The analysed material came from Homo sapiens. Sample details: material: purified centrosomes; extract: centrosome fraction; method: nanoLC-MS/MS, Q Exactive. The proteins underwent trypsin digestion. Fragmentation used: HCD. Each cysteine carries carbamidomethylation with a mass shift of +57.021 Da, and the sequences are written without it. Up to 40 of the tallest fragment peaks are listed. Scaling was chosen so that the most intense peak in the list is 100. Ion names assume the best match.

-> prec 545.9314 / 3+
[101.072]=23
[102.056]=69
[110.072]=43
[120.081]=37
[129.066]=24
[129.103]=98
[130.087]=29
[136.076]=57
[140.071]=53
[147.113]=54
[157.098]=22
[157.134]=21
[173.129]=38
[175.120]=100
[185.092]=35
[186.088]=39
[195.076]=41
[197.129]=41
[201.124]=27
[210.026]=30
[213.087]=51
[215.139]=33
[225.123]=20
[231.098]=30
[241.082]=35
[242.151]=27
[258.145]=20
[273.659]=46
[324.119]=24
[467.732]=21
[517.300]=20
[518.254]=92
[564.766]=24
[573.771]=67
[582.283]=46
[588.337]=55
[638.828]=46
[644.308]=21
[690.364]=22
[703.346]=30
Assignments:
175.120 → y1
273.659 → y4++
467.732 → y7++
518.254 → y8++
582.283 → y9++
638.828 → y10++
703.346 → y11++
231.098 → b2
644.308 → y5-NH3
573.771 → y9-NH3++
213.087 → b2-H2O
102.056 → a1
101.072 → imm Q
Interpretation: ETELQTCLDQSRR [near certain, 99%]
Formula: C64H110N22O26S
Share of listed intensity explained: 40%
Protein match: Centrosomal protein of 152 kDa (CEP152, O94986)
Taxon: Homo sapiens